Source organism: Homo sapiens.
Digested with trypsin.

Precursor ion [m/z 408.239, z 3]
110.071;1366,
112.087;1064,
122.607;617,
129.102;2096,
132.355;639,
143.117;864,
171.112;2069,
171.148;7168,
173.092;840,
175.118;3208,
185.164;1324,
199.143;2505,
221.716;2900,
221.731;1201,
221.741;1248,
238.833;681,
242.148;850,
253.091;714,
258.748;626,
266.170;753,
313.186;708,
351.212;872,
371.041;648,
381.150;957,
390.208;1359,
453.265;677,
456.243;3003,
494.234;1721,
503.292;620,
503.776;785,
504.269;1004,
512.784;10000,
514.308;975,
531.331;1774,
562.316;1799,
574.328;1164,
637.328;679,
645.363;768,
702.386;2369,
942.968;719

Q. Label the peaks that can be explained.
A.
| m/z | ion |
|---|---|
| 175.118 | y1 |
| 531.331 | y4 |
| 266.170 | y4 2+ |
| 456.243 | y8 2+ |
| 512.784 | y9 2+ |
| 562.316 | y10 2+ |
| 199.143 | b2 |
| 514.308 | y4-NH3 |
| 503.776 | y9-H2O 2+ |
| 504.269 | y9-NH3 2+ |
| 171.148 | a2 |
| 143.117 | int. LG-CO |
| 171.112 | int. LG |
| 242.148 | int. LGA |
| 253.091 | int. HN[+0.9840] |
| 381.150 | int. GAHN[+0.9840] |
| 110.071 | immonium H |
| 112.087 | immonium R-NH3 |

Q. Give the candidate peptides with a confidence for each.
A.
  VVLGAHN[+0.9840]LSRR, almost certain, 98%